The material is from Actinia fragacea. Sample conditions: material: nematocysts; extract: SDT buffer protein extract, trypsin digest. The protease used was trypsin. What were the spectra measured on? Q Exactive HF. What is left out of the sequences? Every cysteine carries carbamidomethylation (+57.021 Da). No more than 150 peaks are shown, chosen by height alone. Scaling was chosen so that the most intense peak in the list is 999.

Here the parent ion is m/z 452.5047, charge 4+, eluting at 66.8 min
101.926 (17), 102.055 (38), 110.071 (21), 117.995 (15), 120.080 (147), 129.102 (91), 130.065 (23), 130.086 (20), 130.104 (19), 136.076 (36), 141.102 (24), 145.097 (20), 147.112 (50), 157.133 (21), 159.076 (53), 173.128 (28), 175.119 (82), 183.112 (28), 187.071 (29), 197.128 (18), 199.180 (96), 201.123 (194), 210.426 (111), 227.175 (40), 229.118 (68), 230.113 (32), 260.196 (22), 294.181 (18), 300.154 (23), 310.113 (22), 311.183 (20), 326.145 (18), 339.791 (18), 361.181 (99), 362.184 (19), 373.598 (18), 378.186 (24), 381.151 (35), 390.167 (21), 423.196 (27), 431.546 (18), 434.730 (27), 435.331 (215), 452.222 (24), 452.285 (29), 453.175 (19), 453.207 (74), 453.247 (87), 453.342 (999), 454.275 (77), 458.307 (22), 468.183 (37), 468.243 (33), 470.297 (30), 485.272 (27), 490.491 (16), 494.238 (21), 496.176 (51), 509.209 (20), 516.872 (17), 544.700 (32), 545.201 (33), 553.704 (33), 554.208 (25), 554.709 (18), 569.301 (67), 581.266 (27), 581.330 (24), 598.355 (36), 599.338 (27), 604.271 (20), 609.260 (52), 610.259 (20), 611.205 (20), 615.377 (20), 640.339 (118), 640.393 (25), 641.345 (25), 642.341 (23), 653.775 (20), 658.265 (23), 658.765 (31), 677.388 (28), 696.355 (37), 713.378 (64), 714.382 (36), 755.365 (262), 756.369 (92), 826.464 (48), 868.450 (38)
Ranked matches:
* DLKLENLLLDADGHIK (confidence 99%)
Monoisotopic mass: 1805.9887 Da
Mass error: +0.5 ppm
Share of listed intensity explained: 34%
Observed mass: 1805.990 Da
Assignments: 147.112 y1+, 260.196 y2+, 454.275 y4+, 569.301 y5+, 640.339 y6+, 755.365 y7+, 378.186 y7++, 868.450 y8+, 434.730 y8++, 229.118 b2+, 470.297 b4+, 599.338 b5+, 713.378 b6+, 826.464 b7+, 129.102 y1-H2O+, 130.086 y1-NH3+, 581.330 b5-H2O+, 696.355 b6-NH3+, 201.123 a2+, 300.154 internal LDA, 310.113 internal DGH, 381.151 internal ADGH, 423.196 internal DGHI, 485.272 internal KLEN, 102.055 immonium E, 110.071 immonium H, 130.104 y1-H2O+ M+1, 641.345 y6+ M+1, 714.382 b6+ M+1, 756.369 y7+ M+1